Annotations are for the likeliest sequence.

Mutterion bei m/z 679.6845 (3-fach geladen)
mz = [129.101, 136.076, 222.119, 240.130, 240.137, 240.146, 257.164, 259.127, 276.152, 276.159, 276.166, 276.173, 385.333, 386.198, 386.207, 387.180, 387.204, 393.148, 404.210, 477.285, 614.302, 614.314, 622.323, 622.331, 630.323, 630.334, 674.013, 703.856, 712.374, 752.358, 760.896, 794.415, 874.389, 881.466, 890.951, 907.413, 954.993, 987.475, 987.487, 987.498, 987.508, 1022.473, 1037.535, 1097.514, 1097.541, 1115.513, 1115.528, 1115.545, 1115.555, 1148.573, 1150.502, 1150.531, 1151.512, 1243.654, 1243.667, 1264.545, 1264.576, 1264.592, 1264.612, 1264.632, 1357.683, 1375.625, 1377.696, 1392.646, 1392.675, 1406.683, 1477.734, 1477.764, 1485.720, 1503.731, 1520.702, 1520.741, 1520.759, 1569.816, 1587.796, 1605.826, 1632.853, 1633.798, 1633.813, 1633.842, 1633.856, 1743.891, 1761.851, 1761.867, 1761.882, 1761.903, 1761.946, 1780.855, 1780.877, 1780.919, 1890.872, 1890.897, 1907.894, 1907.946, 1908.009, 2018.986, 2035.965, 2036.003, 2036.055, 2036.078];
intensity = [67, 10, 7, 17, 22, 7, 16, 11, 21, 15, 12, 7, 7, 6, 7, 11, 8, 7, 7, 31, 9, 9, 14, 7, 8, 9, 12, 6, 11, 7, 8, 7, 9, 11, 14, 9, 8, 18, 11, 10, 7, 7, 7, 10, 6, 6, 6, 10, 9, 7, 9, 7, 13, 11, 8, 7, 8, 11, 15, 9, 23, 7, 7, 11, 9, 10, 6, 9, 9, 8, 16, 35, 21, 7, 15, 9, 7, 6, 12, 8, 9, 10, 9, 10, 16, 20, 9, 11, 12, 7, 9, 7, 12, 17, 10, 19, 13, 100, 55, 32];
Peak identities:
- 276.152: y2 +KE
- 404.210: y3 +Q
- 794.415: y6 +YNI
- 712.374: y12 2+
- 1780.877: y15 +LED
- 890.951: y15 2+
- 954.993: y16 2+ +Q
- 257.164: b2 +KQ
- 614.314: b5 +LED
- 1243.654: b11
- 622.323: b11 2+
- 1406.683: b12 +Y
- 703.856: b12 2+
- 1520.741: b13 +N
- 760.896: b13 2+
- 1633.813: b14 +I
- 1761.882: b15 +Q
- 881.466: b15 2+
- 259.127: y2-NH3
- 386.207: y3-H2O
- 387.180: y3-NH3
- 1890.897: y16-H2O
- 240.137: b2-NH3
- 1503.731: b13-NH3
- 752.358: b13-NH3 2+
- 1743.891: b15-H2O
- 1605.826: a14
- 674.013: precursor-NH3 3+
- 393.148: int. DYN
- 136.076: immonium Y
Rank 1: KQLEDGRTLSDYNIQKE (very strong, 99%)
PTMs: none
Formula: C86H141N25O32
Measured neutral mass: 2036.032 Da
Stretches of unproven order: L3-D5, G6-D11, K16-E17

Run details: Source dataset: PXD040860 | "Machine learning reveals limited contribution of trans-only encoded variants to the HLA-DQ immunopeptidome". Derived from Homo sapiens. Experimental condition: run type: fraction series; strain: IHW09060; material: HLA-homozygous B lymphoblastoid cells; medium: RPMI with 15% fetal bovine serum and sodium pyruvate; extract: HLA-DQ-bound peptides (SPVL3 antibody affinity eluate); fraction: RP-HPLC fraction 18. The spectra come from peptides that were not subjected to protease digestion. Instrument = TripleTOF 5600.